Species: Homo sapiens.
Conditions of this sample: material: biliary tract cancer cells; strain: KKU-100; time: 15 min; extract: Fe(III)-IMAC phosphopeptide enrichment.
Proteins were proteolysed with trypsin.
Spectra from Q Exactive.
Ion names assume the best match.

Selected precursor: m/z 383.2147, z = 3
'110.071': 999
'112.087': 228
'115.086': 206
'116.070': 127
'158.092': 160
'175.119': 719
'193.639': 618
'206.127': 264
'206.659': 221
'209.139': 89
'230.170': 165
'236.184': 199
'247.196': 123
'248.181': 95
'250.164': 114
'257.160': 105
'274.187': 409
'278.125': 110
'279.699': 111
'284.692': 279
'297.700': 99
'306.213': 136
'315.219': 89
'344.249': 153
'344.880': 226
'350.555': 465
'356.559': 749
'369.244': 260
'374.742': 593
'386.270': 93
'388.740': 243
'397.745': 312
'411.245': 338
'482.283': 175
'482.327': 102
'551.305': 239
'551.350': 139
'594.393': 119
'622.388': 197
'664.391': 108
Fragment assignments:
  175.119 y1
  274.187 y2
  411.245 y3
  206.127 y3^2+
  482.283 y4
  386.270 b1
  193.639 b1^2+
  158.092 y1-NH3
  257.160 y2-NH3
  551.305 y5-H3PO4
  664.391 y6-H3PO4
  482.327 b2-NH3
  284.692 b3-H3PO4^2+
  388.740 b5-H3PO4^2+
  350.555 precursor-H3PO4^3+
  110.071 immonium H
  112.087 immonium R-NH3
  230.170 intact tag
Sequence: [TMT6plex]-RLS[Phospho]AHVR (99%)
Theoretical neutral mass: 1146.6226 Da | Intensity explained: 56% | From protein: Protein naked cuticle homolog 2 (NKD2, Q969F2)